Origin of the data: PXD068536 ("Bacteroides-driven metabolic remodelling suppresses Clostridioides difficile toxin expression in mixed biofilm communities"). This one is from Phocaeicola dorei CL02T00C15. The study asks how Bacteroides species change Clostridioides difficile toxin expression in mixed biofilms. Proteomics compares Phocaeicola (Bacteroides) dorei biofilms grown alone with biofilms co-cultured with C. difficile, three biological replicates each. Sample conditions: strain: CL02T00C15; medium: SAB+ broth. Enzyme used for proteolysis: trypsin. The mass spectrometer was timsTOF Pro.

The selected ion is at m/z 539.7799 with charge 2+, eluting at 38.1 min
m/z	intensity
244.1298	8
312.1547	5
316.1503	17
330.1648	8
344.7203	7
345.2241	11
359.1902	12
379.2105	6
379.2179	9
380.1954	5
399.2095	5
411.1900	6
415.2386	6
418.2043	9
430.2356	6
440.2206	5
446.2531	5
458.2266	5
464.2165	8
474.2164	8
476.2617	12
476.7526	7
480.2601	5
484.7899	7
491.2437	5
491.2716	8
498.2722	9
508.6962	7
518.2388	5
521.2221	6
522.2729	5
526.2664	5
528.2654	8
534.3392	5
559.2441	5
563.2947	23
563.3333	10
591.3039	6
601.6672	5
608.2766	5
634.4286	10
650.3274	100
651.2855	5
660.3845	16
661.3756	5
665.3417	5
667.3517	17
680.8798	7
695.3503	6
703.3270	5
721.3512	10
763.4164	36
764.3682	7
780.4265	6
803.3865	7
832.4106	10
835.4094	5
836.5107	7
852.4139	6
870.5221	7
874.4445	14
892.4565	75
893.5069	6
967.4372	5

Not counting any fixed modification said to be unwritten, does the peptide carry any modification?
No.

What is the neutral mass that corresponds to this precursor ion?
1077.545 Da [(m/z − 1.00728) × 2].

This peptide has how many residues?
It contains 10 residues.

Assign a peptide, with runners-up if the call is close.
  SVELSSMGIR (prob. 99%)

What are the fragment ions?
y3 +GIR at 345.2241 | y4 +M at 476.2617 | y5 +S at 563.2947 | y6 +S at 650.3274 | y7 +L at 763.4164 | y8 +E at 892.4565 | b3 +SVE at 316.1503 | y8-H2O at 874.4445 | ELS-H2O internal at 312.1547 | ELS internal at 330.1648

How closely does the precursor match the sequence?
Calculated m/z: 539.7817; error: -3.3 ppm.

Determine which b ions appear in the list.
b3.

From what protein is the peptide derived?
Aspartate--ammonia ligase (asnA, A0A5C6L8S6), residues 258 to 267.

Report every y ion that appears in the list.
y3, y4, y5, y6, y7 and y8.